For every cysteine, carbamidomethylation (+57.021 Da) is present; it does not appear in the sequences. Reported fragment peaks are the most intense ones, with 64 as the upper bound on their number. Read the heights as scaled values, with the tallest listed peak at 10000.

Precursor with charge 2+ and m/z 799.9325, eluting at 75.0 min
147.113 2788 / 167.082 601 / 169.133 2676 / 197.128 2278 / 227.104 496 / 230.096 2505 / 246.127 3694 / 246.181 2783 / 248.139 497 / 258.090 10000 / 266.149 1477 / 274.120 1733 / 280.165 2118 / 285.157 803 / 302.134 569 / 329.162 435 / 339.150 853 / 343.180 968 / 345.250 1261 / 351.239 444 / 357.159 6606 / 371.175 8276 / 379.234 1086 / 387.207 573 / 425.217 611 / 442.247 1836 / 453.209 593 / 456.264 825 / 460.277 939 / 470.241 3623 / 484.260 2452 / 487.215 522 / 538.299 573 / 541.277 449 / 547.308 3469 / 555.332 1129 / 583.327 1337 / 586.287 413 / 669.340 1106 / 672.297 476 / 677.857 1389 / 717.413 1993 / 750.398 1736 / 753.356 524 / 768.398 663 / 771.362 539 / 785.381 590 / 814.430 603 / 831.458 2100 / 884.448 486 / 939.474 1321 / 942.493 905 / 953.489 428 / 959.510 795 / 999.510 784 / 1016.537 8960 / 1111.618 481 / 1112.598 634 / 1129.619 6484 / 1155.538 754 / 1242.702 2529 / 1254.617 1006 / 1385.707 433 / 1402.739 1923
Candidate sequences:
* VPCILGQNGISDVVK (near certain, 99%)
Modifications: only the fixed ones | Matched intensity: 85% | Cleavages seen: 14 of 14 | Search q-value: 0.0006 | Neutral mass: 1597.850 Da | Order taken from the database: none
Peak identities:
147.113 2788 <y1> / 167.082 601 <unassigned> / 169.133 2676 <a2> / 197.128 2278 <b2> / 227.104 496 <unassigned> / 230.096 2505 <int(PC-CO)> / 246.127 3694 <int(CI-CO)> / 246.181 2783 <y2> / 248.139 497 <unassigned> / 258.090 10000 <int(PC)> / 266.149 1477 <unassigned> / 274.120 1733 <int(CI)> / 280.165 2118 <unassigned> / 285.157 803 <int(NGI)> / 302.134 569 <int(SDV)> / 329.162 435 <a3> / 339.150 853 <b3-H2O> / 343.180 968 <unassigned> / 345.250 1261 <y3> / 351.239 444 <unassigned> / 357.159 6606 <b3> / 371.175 8276 <int(PCI)> / 379.234 1086 <unassigned> / 387.207 573 <int(CIL)> / 425.217 611 <unassigned> / 442.247 1836 <a4> / 453.209 593 <unassigned> / 456.264 825 <unassigned> / 460.277 939 <y4> / 470.241 3623 <b4> / 484.260 2452 <int(PCIL)> / 487.215 522 <unassigned> / 538.299 573 <unassigned> / 541.277 449 <int(PCILG)> / 547.308 3469 <y5> / 555.332 1129 <a5> / 583.327 1337 <b5> / 586.287 413 <unassigned> / 669.340 1106 <int(PCILGQ)> / 672.297 476 <unassigned> / 677.857 1389 <unassigned> / 717.413 1993 <y7> / 750.398 1736 <y14 2+> / 753.356 524 <unassigned> / 768.398 663 <unassigned> / 771.362 539 <unassigned> / 785.381 590 <unassigned> / 814.430 603 <y8-NH3> / 831.458 2100 <y8> / 884.448 486 <unassigned> / 939.474 1321 <b9> / 942.493 905 <y9-NH3> / 953.489 428 <unassigned> / 959.510 795 <y9> / 999.510 784 <y10-NH3> / 1016.537 8960 <y10> / 1111.618 481 <y11-H2O> / 1112.598 634 <y11-NH3> / 1129.619 6484 <y11> / 1155.538 754 <unassigned> / 1242.702 2529 <y12> / 1254.617 1006 <b12> / 1385.707 433 <y13-NH3> / 1402.739 1923 <y13>

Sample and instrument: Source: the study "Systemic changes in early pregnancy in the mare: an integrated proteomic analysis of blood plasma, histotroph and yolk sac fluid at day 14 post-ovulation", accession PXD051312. In terms of species, the sample is from Equus caballus. Proteins were proteolysed with trypsin. Dissociation method: HCD.